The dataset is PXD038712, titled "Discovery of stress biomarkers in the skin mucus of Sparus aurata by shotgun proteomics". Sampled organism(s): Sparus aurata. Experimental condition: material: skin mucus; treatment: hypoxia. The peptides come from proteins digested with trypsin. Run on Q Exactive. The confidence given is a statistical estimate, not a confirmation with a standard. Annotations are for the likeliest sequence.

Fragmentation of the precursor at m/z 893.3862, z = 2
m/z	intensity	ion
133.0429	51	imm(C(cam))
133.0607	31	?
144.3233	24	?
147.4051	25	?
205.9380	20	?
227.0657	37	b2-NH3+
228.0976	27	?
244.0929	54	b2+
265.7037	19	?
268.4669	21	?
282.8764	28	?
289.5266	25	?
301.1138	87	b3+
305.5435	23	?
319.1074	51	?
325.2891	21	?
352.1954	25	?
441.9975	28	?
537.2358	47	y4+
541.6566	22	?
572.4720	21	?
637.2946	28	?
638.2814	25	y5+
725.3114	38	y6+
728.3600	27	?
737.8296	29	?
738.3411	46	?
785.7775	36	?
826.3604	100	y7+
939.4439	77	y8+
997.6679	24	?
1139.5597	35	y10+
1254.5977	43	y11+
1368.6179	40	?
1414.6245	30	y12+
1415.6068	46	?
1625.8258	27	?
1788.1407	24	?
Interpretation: DQGAC(+57.02)DSLLTSTC(+57.02)ETK (prob. 99%)
Elemental formula: C69H116N20O31S2; Mass error: +1.2 ppm; Share of listed intensity explained: 46%; Backbone bonds with an ion: 10 of 15; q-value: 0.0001; Precursor neutral mass: 1784.758 Da